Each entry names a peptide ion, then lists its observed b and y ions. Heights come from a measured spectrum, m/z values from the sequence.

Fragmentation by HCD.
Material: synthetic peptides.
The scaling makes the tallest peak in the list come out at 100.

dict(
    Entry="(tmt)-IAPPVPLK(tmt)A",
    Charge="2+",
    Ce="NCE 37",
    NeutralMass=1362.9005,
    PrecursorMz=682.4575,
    peak_mz=[329.228, 343.254, 414.291, 427.289, 447.313, 475.815, 511.344, 560.397, 637.934, 657.450, 707.465, 756.518, 853.571, 917.602, 950.624, 1021.661],
    intensity=[5, 75, 100, 1, 14, 35, 7, 3, 9, 96, 17, 6, 21, 2, 72, 21],
    label=["y4²⁺", "b1", "b2", "y6²⁺", "y2", "y7²⁺", "b3", "y3", "b8²⁺", "y4", "b5", "y5", "y6", "b7", "y7", "y8"]
)

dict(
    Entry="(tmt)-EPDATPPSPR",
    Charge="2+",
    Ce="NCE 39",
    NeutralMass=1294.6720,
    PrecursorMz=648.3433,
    peak_mz=[175.119, 272.172, 359.213, 456.266, 553.309, 571.292, 642.330, 654.357, 725.394, 743.377, 840.430, 937.483, 1024.515, 1121.568],
    intensity=[8, 12, 100, 4, 24, 39, 11, 4, 42, 23, 3, 36, 3, 1],
    label=["y1", "y2", "b1", "b2", "y5", "b3", "b4", "y6", "y7", "b5", "b6", "b7", "b8", "b9"]
)

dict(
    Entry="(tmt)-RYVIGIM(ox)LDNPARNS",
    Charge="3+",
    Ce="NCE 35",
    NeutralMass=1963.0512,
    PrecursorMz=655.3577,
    peak_mz=[193.639, 220.093, 272.646, 324.705, 376.194, 381.247, 386.271, 409.758, 447.231, 466.300, 539.818, 544.284, 596.360, 648.403, 653.873, 658.327, 710.895, 761.487, 773.354, 818.509, 886.438, 931.593],
    intensity=[4, 4, 8, 12, 8, 8, 4, 38, 4, 42, 38, 71, 8, 8, 25, 100, 17, 8, 50, 25, 25, 12],
    label=["b1²⁺", "y2", "y5²⁺", "b3²⁺", "y3", "b4²⁺", "b1", "b5²⁺", "y4", "b6²⁺", "b7²⁺", "y5", "b8²⁺", "b3", "b9²⁺", "y6", "b10²⁺", "b4", "y7", "b5", "y8", "b6"]
)

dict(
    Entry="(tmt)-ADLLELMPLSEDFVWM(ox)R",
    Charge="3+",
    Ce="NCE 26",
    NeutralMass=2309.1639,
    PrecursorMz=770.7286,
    peak_mz=[175.119, 322.154, 416.234, 508.234, 529.318, 543.240, 607.302, 642.402, 648.308, 713.828, 754.370, 771.445, 869.397, 884.529, 998.440, 1015.570, 1085.472, 1198.556, 1225.706, 1295.609, 1426.649],
    intensity=[3, 3, 2, 11, 5, 1, 6, 8, 60, 8, 8, 100, 9, 67, 8, 62, 21, 7, 2, 48, 2],
    label=["y1", "y2", "b2", "y3", "b3", "y8²⁺", "y4", "b4", "y10²⁺", "y11²⁺", "y5", "b5", "y6", "b6", "y7", "b7", "y8", "y9", "b9", "y10", "y11"]
)

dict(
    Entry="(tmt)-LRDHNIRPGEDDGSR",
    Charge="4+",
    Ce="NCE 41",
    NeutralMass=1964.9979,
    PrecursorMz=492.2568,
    peak_mz=[175.119, 250.181, 262.151, 307.695, 319.172, 343.254, 376.224, 378.895, 411.246, 416.675, 433.246, 434.199, 489.788, 494.726, 511.609, 549.226, 549.952, 551.268, 597.969, 608.289, 614.382, 676.819, 678.269, 735.290, 832.343],
    intensity=[46, 13, 5, 47, 100, 10, 21, 7, 7, 9, 31, 39, 10, 5, 12, 19, 14, 9, 8, 23, 6, 9, 7, 19, 32],
    label=["y1", "b2²⁺", "y2", "b3²⁺", "y3", "b1", "b4²⁺", "b7³⁺", "b8³⁺", "y8²⁺", "b5²⁺", "y4", "b6²⁺", "y9²⁺", "b11³⁺", "y5", "b12³⁺", "y10²⁺", "b14³⁺", "y11²⁺", "b3", "y12²⁺", "y6", "y7", "y8"]
)

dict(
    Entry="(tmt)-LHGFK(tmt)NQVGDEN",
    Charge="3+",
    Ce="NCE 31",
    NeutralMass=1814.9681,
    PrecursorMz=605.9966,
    peak_mz=[133.061, 240.660, 262.103, 269.171, 342.705, 343.254, 377.130, 434.152, 480.313, 521.334, 533.220, 537.335, 578.356, 642.385, 661.279, 684.403, 691.919, 720.430, 737.368, 777.943, 842.465, 1132.580],
    intensity=[37, 9, 11, 9, 5, 15, 5, 11, 28, 41, 12, 7, 43, 100, 1, 4, 69, 22, 2, 58, 32, 1],
    label=["y1", "b2²⁺", "y2", "b3²⁺", "b4²⁺", "b1", "y3", "y4", "b2", "b5²⁺", "y5", "b3", "b6²⁺", "b7²⁺", "y6", "b4", "b8²⁺", "b9²⁺", "y11²⁺", "b10²⁺", "b11²⁺", "y8"]
)

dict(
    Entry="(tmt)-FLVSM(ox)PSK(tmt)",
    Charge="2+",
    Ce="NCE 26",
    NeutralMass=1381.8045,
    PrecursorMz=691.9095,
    peak_mz=[376.276, 377.239, 463.308, 490.323, 560.361, 589.391, 676.423, 707.396, 794.428, 823.459, 893.496, 1006.580],
    intensity=[18, 55, 5, 68, 100, 91, 41, 14, 55, 41, 27, 23],
    label=["y1", "b1", "y2", "b2", "y3", "b3", "b4", "y4", "y5", "b5", "y6", "y7"]
)

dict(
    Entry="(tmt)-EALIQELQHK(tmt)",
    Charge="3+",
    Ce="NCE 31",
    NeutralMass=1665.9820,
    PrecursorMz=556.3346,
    peak_mz=[257.171, 321.200, 359.213, 376.276, 377.742, 430.250, 442.264, 506.293, 513.335, 543.334, 562.835, 641.393, 646.364, 654.896, 656.418, 754.477, 784.477, 883.520, 913.519, 1011.578, 1026.603, 1154.662],
    intensity=[47, 9, 4, 55, 21, 9, 7, 5, 100, 60, 4, 38, 12, 3, 63, 14, 30, 11, 66, 1, 25, 16],
    label=["y2²⁺", "y3²⁺", "b1", "y1", "y4²⁺", "b2", "y5²⁺", "y6²⁺", "y2", "b3", "y7²⁺", "y3", "b9²⁺", "y9²⁺", "b4", "y4", "b5", "y5", "b6", "y6", "b7", "b8"]
)

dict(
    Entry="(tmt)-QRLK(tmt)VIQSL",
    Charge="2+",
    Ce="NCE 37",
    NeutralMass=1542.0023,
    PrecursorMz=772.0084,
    peak_mz=[132.102, 219.134, 358.229, 492.840, 514.330, 542.374, 593.398, 598.916, 627.414, 662.945, 706.461, 916.603, 984.672, 1029.687, 1083.740, 1185.788, 1196.824],
    intensity=[6, 8, 8, 35, 16, 52, 4, 70, 6, 100, 39, 9, 4, 8, 7, 4, 9],
    label=["y1", "y2", "b1", "b4²⁺", "b2", "b5²⁺", "y8²⁺", "b6²⁺", "b3", "b7²⁺", "b8²⁺", "y6", "b4", "y7", "b5", "y8", "b6"]
)

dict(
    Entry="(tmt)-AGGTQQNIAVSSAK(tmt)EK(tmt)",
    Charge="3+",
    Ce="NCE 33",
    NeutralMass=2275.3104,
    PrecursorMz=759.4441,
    peak_mz=[301.207, 358.229, 376.276, 415.250, 431.792, 467.310, 505.318, 510.826, 516.298, 554.342, 603.877, 639.395, 644.357, 695.937, 752.959, 772.415, 816.988, 862.576, 881.017, 886.458, 931.541, 933.613, 951.028, 960.052, 988.562, 999.542, 1020.645, 1070.579, 1107.677, 1169.648, 1206.746, 1256.680, 1277.783],
    intensity=[51, 17, 84, 17, 20, 32, 46, 45, 35, 100, 65, 72, 67, 22, 33, 48, 20, 25, 7, 88, 6, 22, 32, 25, 39, 25, 25, 26, 80, 14, 29, 4, 41],
    label=["b1", "b2", "y1", "b3", "y3²⁺", "y4²⁺", "y2", "y5²⁺", "b4", "y6²⁺", "y7²⁺", "y8²⁺", "b5", "y9²⁺", "y10²⁺", "b6", "y11²⁺", "y3", "y12²⁺", "b7", "y13²⁺", "y4", "b15²⁺", "y14²⁺", "y15²⁺", "b8", "y5", "b9", "y6", "b10", "y7", "b11", "y8"]
)

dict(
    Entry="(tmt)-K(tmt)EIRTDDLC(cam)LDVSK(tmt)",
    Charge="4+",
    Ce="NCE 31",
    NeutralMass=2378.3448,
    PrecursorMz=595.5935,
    peak_mz=[281.692, 358.739, 376.276, 401.248, 439.591, 463.308, 477.285, 530.629, 562.376, 568.324, 601.369, 606.666, 639.689, 658.882, 668.699, 677.403, 715.424, 790.487, 795.440, 832.448, 851.982, 909.495, 959.029, 1063.602],
    intensity=[2, 2, 16, 6, 15, 62, 2, 29, 22, 13, 2, 100, 11, 6, 2, 25, 5, 6, 11, 1, 4, 21, 1, 2],
    label=["y3²⁺", "b2²⁺", "y1", "b6³⁺", "b7³⁺", "y2", "b8³⁺", "b9³⁺", "y3", "b10³⁺", "b6²⁺", "b11³⁺", "b12³⁺", "b7²⁺", "b13³⁺", "y4", "b8²⁺", "y5", "b9²⁺", "y12²⁺", "b10²⁺", "b11²⁺", "b12²⁺", "y7"]
)

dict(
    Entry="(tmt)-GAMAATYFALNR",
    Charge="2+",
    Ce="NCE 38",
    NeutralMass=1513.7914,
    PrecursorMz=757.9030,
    peak_mz=[175.119, 287.192, 289.162, 358.229, 473.283, 489.269, 560.306, 631.344, 732.391, 884.462, 895.455, 955.500, 1026.537, 1042.523, 1113.560, 1157.577, 1228.614],
    intensity=[100, 49, 16, 58, 15, 81, 51, 67, 98, 22, 83, 21, 21, 30, 41, 31, 19],
    label=["y1", "b1", "y2", "b2", "y4", "b3", "b4", "b5", "b6", "y7", "b7", "y8", "y9", "b8", "b9", "y10", "y11"]
)

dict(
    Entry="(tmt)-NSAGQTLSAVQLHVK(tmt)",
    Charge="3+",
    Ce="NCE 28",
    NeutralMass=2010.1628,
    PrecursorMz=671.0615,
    peak_mz=[306.705, 344.213, 363.247, 376.276, 427.276, 431.245, 475.344, 476.811, 502.282, 555.845, 559.304, 612.403, 662.911, 687.362, 725.487, 755.451, 768.920, 788.410, 790.970, 818.454, 834.486, 853.546, 901.494, 952.614, 988.526, 1023.651, 1059.563, 1110.683, 1158.632, 1286.690, 1399.774],
    intensity=[58, 2, 22, 69, 16, 2, 64, 15, 6, 10, 3, 100, 3, 16, 43, 8, 43, 18, 3, 34, 4, 29, 11, 9, 8, 4, 19, 6, 17, 12, 12],
    label=["y3²⁺", "b1", "y4²⁺", "y1", "y5²⁺", "b2", "y2", "y6²⁺", "b3", "y8²⁺", "b4", "y3", "y10²⁺", "b5", "y4", "y12²⁺", "b13²⁺", "b6", "y13²⁺", "b14²⁺", "y14²⁺", "y5", "b7", "y6", "b8", "y7", "b9", "y8", "b10", "b11", "b12"]
)